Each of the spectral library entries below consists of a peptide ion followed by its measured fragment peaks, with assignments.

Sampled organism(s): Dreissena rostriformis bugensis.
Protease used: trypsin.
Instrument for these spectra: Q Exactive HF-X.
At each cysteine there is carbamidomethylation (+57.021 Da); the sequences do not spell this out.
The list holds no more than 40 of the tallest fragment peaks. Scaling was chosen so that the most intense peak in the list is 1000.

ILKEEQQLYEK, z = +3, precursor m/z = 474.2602
101.071 <107>[imm(Q)]  102.055 <111>[imm(E)]
105.066 <125>  110.072 <100>
120.081 <276>  129.102 <1000>[y1-H2O]
130.086 <184>[y1-NH3]  136.076 <524>[imm(Y)]
147.113 <318>[y1]  157.134 <132>
173.092 <98>  173.129 <100>
175.119 <304>  185.165 <120>
199.181 <222>[a2]  201.088 <149>
216.098 <284>  223.107 <108>
240.133 <107>  242.185 <107>
258.145 <190>[y2-H2O]  276.155 <154>[y2]
432.255 <94>  439.219 <203>[y3]
533.304 <223>  534.307 <292>
552.303 <133>[y4]  555.262 <95>
589.290 <96>[y9-NH3++]  597.803 <163>[y9++]
620.277 <365>  633.287 <132>
646.373 <116>  647.395 <230>
654.339 <121>[y10++]  733.366 <460>
746.445 <107>  762.353 <134>
1049.479 <127>[y8-NH3]  1066.507 <198>[y8]
Match probability: 0.99

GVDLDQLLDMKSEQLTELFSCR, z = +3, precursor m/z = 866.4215
120.081 <268>[imm(F)]  129.102 <1000>[a2]
136.075 <134>  157.097 <317>[b2]
175.118 <159>[y1]  178.052 <153>
201.125 <271>  210.025 <111>
215.139 <166>[internal-LT]  229.118 <239>[internal-DL]
243.133 <158>[internal-EL]  244.092 <239>[internal-DQ]
260.143 <116>[internal-MK]  272.123 <716>[b3]
342.201 <137>[internal-LLD]  344.144 <152>[internal-DLD]
357.175 <199>[internal-LDQ]  422.179 <340>[y3]
472.204 <118>[internal-DLDQ]  569.248 <575>[y4]
585.285 <154>  682.330 <532>[y5]
741.383 <122>[b7]  749.366 <159>[y12++]
811.374 <427>[y6]  814.896 <136>[y13++]
815.383 <221>  872.395 <166>[y14++]
912.419 <733>[y7]  928.950 <187>[y15++]
930.471 <130>  985.475 <135>[y16++]
985.993 <127>  1025.504 <422>[y8]
1041.500 <142>  1107.027 <199>[y18++]
1153.561 <267>[y9]  1221.087 <132>[y20++]
1282.601 <191>[y10]  1369.644 <443>[y11]
Match probability: 0.99

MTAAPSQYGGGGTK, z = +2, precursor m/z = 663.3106
101.071 <128>[imm(Q)]  104.053 <154>[imm(M)]
110.072 <248>  120.081 <289>
129.102 <550>[y1-H2O]  130.086 <160>[y1-NH3]
133.043 <215>  136.076 <134>[imm(Y)]
144.077 <107>  147.113 <285>[y1]
155.118 <292>  160.079 <140>
172.071 <207>[internal-GGG]  175.120 <214>
178.065 <115>  205.100 <106>[a2]
215.086 <286>[b2-H2O]  233.095 <182>[b2]
244.129 <125>[internal-TAA]  244.165 <107>
248.160 <101>[y2]  284.174 <222>
286.122 <563>[b3-H2O]  304.134 <283>[b3]
466.278 <162>  476.234 <362>[y10++]
530.295 <104>  639.306 <222>[y7]
645.331 <149>  653.831 <121>
654.335 <166>  654.826 <131>
853.416 <176>  854.400 <209>[y9]
951.452 <1000>[y10]  971.959 <310>
987.438 <183>  1022.494 <174>[y11]
1093.532 <109>[y12]  1155.572 <188>
Match probability: 0.99

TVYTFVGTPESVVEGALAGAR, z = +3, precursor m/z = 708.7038
110.072 <102>  120.081 <462>[imm(F)]
129.103 <228>  136.076 <250>[imm(Y)]
147.113 <139>  159.092 <186>
171.148 <116>  173.128 <421>[a2]
175.119 <238>[y1]  185.129 <109>[internal-AL]
191.086 <120>  199.108 <119>[internal-TP]
201.123 <583>[b2]  219.149 <144>
227.103 <228>[internal-PE]  229.119 <289>[internal-VE]
235.108 <107>  249.124 <108>[internal-TF]
296.125 <233>[internal-PES-H2O]  303.178 <245>[y3]
314.134 <131>[internal-PES]  339.199 <103>
374.214 <313>[y4]  395.188 <111>
410.374 <163>  410.429 <105>
413.207 <123>  447.226 <122>[b4-H2O]
487.299 <278>[y5]  558.338 <161>[y6]
576.280 <117>  594.290 <172>[b5-H2O]
615.356 <1000>[y7]  744.398 <900>[y8]
752.426 <174>  843.466 <658>[y9]
851.427 <102>[b8-H2O]  860.546 <134>
1029.564 <171>[y11]  1255.645 <252>
Match probability: 0.99